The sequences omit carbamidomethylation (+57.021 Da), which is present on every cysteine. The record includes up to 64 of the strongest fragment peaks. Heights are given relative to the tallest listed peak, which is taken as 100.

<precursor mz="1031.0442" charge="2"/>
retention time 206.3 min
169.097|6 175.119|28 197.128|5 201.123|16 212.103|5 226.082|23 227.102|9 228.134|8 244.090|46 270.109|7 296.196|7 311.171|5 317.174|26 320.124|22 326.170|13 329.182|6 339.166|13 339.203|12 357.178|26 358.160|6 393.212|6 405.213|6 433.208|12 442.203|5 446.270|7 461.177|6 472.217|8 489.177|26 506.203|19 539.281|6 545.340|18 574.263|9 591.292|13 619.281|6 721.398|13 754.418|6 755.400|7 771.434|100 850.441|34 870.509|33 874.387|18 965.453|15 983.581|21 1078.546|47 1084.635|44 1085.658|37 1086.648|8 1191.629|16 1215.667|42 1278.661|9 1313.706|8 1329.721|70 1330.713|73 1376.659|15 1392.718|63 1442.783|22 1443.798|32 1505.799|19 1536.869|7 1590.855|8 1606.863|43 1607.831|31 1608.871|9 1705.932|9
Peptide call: WGFDLINMTLVPEVSLAR - near certain, 99%
Chemical formula: C95H149N23O26S
Explained intensity: 45%
Residues whose order the peaks leave open: W1-D4, P12-E13, S15-A17
Ion assignments: y1 (175.12) | int. GFD (320.12) | int. VPE (326.17) | int. GFDL (433.21) | y4 (446.27) | b4 (506.20) | y5 (545.34) | a5 (591.29) | b5 (619.28) | y7-NH3 (754.42) | y7 (771.43) | y8 (870.51) | y9 (983.58) | y10 (1084.64) | y11 (1215.67) | y12 (1329.72) | y12 M+1 (1330.71) | y13 (1442.78) | y13 M+1 (1443.80)

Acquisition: The sample comes from Schistosoma mansoni. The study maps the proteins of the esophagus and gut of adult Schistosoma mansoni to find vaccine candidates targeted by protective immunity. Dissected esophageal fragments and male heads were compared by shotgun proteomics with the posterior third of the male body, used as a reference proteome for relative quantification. The proteins had been digested by trypsin.